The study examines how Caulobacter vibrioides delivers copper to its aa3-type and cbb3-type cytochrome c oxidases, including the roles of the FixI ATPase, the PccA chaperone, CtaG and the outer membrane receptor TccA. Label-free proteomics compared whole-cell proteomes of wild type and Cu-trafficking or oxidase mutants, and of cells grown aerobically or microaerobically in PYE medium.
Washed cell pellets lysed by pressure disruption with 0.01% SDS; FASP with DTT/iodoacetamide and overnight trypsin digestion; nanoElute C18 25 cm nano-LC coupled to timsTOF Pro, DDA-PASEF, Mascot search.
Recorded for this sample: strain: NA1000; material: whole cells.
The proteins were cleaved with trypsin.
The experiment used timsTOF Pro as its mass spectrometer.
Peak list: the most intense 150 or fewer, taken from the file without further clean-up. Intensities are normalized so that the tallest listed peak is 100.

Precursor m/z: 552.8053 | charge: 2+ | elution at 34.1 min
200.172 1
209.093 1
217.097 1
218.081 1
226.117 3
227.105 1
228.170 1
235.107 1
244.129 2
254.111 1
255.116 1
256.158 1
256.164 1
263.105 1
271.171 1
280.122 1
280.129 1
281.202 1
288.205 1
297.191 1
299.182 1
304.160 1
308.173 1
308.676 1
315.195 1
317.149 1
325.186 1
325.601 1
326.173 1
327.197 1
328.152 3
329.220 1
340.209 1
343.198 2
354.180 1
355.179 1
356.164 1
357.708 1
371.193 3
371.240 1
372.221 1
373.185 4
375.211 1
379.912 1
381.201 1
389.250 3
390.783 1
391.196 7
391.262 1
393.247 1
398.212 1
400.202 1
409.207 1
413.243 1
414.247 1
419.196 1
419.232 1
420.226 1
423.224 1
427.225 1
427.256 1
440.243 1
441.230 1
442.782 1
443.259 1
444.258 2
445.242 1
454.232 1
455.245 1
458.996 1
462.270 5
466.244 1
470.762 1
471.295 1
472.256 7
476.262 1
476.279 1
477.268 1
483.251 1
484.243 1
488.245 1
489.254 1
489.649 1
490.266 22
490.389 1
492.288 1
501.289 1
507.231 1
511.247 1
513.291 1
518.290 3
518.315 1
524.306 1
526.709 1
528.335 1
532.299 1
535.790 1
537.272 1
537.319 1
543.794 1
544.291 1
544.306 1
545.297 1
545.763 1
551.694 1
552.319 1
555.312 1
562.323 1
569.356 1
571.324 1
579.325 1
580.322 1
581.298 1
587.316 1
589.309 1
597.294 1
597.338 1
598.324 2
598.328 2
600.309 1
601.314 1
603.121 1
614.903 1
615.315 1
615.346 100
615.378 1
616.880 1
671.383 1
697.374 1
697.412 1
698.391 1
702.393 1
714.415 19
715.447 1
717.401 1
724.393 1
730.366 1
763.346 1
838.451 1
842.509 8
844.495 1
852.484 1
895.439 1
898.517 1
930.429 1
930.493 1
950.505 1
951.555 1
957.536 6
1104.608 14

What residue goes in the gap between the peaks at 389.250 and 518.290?
The two peaks differ by 129.040; this matches glutamate (E), residue mass 129.043.

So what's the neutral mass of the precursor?
The expression (m/z − 1.00728) × 2 evaluates to 1103.596 Da.

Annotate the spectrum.
228.170 internal-KV; 235.107 a2; 244.129 internal-DK; 263.105 b2; 288.205 y2; 308.173 y5++; 326.173 internal-VPE; 328.152 internal-PET; 343.198 internal-DKV; 357.708 y6++; 371.240 y3-H2O; 372.221 y3-NH3; 373.185 b3-H2O; 389.250 y3; 391.196 b3; 400.202 b7-H2O++; 409.207 b7++; 413.243 y7-NH3++; 441.230 internal-PETL; 462.270 a4; 470.762 y8-NH3++; 472.256 b4-H2O; 490.266 b4; 518.290 y4; 587.316 b5; 597.338 y5-H2O; 598.324 y5-NH3; 615.346 y5; 714.415 y6; 842.509 y7; 930.493 b8; 957.536 y8; 1104.608 precursor

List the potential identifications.
FDKVPETLR
Reliability: confident
Runners-up: -

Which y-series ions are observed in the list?
y2, y3, y4, y5, y6, y7 and y8.

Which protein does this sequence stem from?
DUF4139 domain-containing protein (CCNA_01090, A0A0H3C8L8), residues 148 to 156.

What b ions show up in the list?
b2, b3, b4, b5, b7 and b8.